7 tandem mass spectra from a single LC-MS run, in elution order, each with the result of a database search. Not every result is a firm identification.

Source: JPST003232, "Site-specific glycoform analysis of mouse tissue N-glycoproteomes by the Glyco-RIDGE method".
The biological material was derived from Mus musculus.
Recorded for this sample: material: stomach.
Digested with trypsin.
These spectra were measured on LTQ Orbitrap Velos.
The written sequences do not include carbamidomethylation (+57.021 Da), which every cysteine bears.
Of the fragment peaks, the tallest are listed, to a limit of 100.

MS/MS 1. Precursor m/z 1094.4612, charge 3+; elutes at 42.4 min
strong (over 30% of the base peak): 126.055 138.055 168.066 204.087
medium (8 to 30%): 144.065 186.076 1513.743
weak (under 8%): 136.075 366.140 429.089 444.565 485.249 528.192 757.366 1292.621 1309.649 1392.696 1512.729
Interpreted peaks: 485.249 = y4, 757.366 = y7, 138.055 = HexNAc fragment, 144.065 = HexNAc fragment, 168.066 = HexNAc-2H2O, 186.076 = HexNAc-H2O, 204.087 = HexNAc, 366.140 = HexHexNAc, 528.192 = Hex2HexNAc, 1309.649 = Y0, 1512.729 = Y1, 136.075 = Imm-Y, 1513.743 = Y1 M+1
Suggested sequence: YLYLASNHSNK plus an N-glycan near 1972 Da; its composition is open
Certainty: very likely, 90%
Next best: n/a

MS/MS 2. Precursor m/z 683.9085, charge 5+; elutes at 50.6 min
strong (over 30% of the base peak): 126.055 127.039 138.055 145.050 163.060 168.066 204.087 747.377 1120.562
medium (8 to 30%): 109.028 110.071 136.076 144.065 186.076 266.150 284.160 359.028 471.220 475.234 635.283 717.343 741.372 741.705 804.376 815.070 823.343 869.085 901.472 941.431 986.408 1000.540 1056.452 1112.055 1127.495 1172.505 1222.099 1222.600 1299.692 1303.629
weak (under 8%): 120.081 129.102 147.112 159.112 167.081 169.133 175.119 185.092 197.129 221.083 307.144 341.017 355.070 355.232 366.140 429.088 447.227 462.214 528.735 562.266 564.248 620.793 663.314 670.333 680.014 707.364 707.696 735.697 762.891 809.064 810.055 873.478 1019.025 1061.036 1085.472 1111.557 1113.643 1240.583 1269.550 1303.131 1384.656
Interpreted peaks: 175.119 = y1, 717.343 = y6, 804.376 = y7, 941.431 = y8, 471.220 = y8 2+, 1056.452 = y9, 528.735 = y9 2+, 1127.495 = y10, 564.248 = y10 2+, 1240.583 = y11, 620.793 = y11 2+, 670.333 = y12 2+, 447.227 = y12 3+, 462.214 = y8-H2O 2+, 138.055 = HexNAc fragment, 144.065 = HexNAc fragment, 168.066 = HexNAc-2H2O, 186.076 = HexNAc-H2O, 204.087 = HexNAc, 366.140 = HexHexNAc, 747.377 = Y1 3+, 815.070 = Y2 3+, 869.085 = Y3 3+, 1019.025 = Y0 2+, 1120.562 = Y1 2+, 1222.099 = Y2 2+, 1303.131 = Y3 2+, 110.071 = Imm-H, 120.081 = Imm-F, 1222.600 = Y2 2+ M+1, 1303.629 = Y3 2+ M+1
Suggested sequence: ARN[+1378.4757]ISGVVLADHSGSFHNR
Certainty: very likely, 90%
Next best: n/a

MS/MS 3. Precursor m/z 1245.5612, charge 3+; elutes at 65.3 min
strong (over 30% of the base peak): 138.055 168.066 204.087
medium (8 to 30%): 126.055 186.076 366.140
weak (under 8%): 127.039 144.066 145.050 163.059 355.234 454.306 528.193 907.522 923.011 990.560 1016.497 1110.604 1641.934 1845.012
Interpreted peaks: no assignments
Suggested sequence: not identified

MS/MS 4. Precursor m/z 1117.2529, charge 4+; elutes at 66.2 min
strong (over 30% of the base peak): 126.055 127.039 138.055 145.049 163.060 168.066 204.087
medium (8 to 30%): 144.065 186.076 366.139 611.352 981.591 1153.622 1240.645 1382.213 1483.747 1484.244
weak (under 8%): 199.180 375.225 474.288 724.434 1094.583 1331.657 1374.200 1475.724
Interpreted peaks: 375.225 = y3, 474.288 = y4, 611.352 = y5, 724.434 = y6, 1153.622 = y11, 1240.645 = y12, 199.180 = a2, 138.055 = HexNAc fragment, 144.065 = HexNAc fragment, 168.066 = HexNAc-2H2O, 186.076 = HexNAc-H2O, 204.087 = HexNAc, 366.139 = HexHexNAc, 1382.213 = Y0 2+, 1483.747 = Y1 2+, 1484.244 = Y1 2+ M+1
Suggested sequence: LLN[+1702.5813]ATHQIGCQSSISGDTGVIHVVEK
Certainty: very likely, 90%
Next best: n/a

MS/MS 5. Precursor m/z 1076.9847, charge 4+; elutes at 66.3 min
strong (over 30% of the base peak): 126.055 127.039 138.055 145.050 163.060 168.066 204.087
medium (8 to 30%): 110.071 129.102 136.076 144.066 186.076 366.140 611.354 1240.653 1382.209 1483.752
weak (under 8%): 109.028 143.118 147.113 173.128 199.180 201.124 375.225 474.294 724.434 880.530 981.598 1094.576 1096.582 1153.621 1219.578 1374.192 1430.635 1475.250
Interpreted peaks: 147.113 = y1, 375.225 = y3, 474.294 = y4, 611.354 = y5, 724.434 = y6, 880.530 = y8, 1153.621 = y11, 1240.653 = y12, 129.102 = y1-H2O, 1219.578 = b11-NH3, 199.180 = a2, 138.055 = HexNAc fragment, 144.066 = HexNAc fragment, 168.066 = HexNAc-2H2O, 186.076 = HexNAc-H2O, 204.087 = HexNAc, 366.140 = HexHexNAc, 1382.209 = Y0 2+, 1483.752 = Y1 2+, 173.128 = internal SI-CO, 201.124 = internal SI, 110.071 = Imm-H
Suggested sequence: LLN[+1540.5285]ATHQIGCQSSISGDTGVIHVVEK as its M+1 isotope
Certainty: very likely, 90%
Next best: n/a

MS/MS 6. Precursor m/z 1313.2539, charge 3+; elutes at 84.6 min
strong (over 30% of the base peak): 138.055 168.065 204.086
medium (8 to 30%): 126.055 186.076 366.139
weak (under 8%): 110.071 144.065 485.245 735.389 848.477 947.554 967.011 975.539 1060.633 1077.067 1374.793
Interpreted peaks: 485.245 = y4, 735.389 = y6, 848.477 = y7, 947.554 = y8, 1060.633 = y9, 1374.793 = y12, 138.055 = HexNAc fragment, 144.065 = HexNAc fragment, 168.065 = HexNAc-2H2O, 186.076 = HexNAc-H2O, 204.086 = HexNAc, 366.139 = HexHexNAc, 975.539 = Y0 2+, 1077.067 = Y1 2+, 110.071 = Imm-H
Suggested sequence: NSFN[+1987.7138]ISNLLVLHLSHNK
Certainty: very likely, 90%
Next best: n/a

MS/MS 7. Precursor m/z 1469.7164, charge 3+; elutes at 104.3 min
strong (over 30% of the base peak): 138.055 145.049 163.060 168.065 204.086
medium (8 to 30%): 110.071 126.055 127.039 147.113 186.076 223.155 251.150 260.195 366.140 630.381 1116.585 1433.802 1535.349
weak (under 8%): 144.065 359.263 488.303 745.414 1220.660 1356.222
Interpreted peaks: 147.113 = y1, 260.195 = y2, 359.263 = y3, 488.303 = y4, 630.381 = y6, 745.414 = y7, 1116.585 = y11, 251.150 = b2, 223.155 = a2, 138.055 = HexNAc fragment, 144.065 = HexNAc fragment, 168.065 = HexNAc-2H2O, 186.076 = HexNAc-H2O, 204.086 = HexNAc, 366.140 = HexHexNAc, 1433.802 = Y0 2+, 1535.349 = Y1 2+, 110.071 = Imm-H
Suggested sequence: HLN[+1540.5285]SSLPRPQPAILLLTAAQDAAEVLK
Certainty: very likely, 90%
Next best: n/a